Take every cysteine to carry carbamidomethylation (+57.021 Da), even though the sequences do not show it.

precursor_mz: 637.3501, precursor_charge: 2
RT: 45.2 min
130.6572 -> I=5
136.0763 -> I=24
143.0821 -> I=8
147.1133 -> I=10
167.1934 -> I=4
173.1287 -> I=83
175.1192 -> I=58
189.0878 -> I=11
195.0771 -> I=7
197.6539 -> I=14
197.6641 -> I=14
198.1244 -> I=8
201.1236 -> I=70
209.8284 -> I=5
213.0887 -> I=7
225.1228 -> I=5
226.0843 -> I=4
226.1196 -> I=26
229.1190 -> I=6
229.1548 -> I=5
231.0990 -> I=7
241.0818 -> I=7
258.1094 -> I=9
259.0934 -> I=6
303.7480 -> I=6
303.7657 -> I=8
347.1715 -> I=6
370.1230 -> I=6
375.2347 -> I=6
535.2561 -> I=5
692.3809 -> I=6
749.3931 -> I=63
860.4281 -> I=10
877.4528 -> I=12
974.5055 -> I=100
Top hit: SIVPQGGPYSLR
Match probability: 0.99
Modified residues: none; Formula: C57H92N16O17; Calculated mass: 1272.6826 Da; Matched intensity: 73%; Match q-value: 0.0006; Measured neutral mass: 1272.686 Da
Annotated peaks:
175.12,y1
375.23,y3
749.39,y7
877.45,y8
974.51,y9
201.12,b2
860.43,y8-NH3
173.13,a2
198.12,internal PQ-CO
226.12,internal PQ
136.08,Y immonium

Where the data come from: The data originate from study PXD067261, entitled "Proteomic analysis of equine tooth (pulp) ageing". This one is from Equus caballus. Sample conditions: material: dental pulp of cheek tooth; extract: guanidine hydrochloride extract. Proteins were proteolysed with trypsin. Source instrument: Q Exactive HF.